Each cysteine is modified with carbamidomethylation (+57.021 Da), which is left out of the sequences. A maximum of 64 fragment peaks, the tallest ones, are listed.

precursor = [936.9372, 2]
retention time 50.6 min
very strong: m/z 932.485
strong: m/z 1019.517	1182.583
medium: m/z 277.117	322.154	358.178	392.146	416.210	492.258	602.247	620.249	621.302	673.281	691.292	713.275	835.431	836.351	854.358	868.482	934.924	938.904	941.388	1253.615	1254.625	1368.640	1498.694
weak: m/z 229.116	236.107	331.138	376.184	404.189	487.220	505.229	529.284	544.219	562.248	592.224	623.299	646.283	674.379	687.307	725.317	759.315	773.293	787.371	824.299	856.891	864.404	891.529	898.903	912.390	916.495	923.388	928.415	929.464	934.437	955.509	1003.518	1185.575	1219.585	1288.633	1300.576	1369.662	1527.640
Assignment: EVFEDAYSPTIEAVM[Oxidation]R (confidence 99%)
Formula: C82H125N19O29S | Error: -0.7 ppm | Share of listed intensity explained: 71% | Cleavages seen: 11 of 15 | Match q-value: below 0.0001 | Measured neutral mass: 1871.860 Da | Order not fixed by the main ion series: E1-V2, T10-I11, A13-V14, M15-R16
Interpreted peaks: 229.116 is b2+ | 277.117 is int. FE | 322.154 is y2+ | 358.178 is b3-H2O+ | 376.184 is b3+ | 392.146 is int. FED | 487.220 is b4-H2O+ | 492.258 is y4+ | 505.229 is b4+ | 602.247 is b5-H2O+ | 620.249 is b5+ | 621.302 is y5+ | 673.281 is b6-H2O+ | 691.292 is b6+ | 835.431 is y7+ | 836.351 is b7-H2O+ | 854.358 is b7+ | 868.482 is y8-CH4SO+ | 923.388 is b8-H2O+ | 928.415 is precursor-NH3++ | 932.485 is y8+ | 941.388 is b8+ | 1019.517 is y9+ | 1182.583 is y10+ | 1253.615 is y11+ | 1254.625 is y11+ isotope | 1368.640 is y12+

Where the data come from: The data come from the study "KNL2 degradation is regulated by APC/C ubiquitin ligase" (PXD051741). The sample was obtained from Arabidopsis thaliana. Sample details: extract: IgG bead affinity purification, in-gel tryptic digest. Digestion: trypsin. Data were collected on maXis.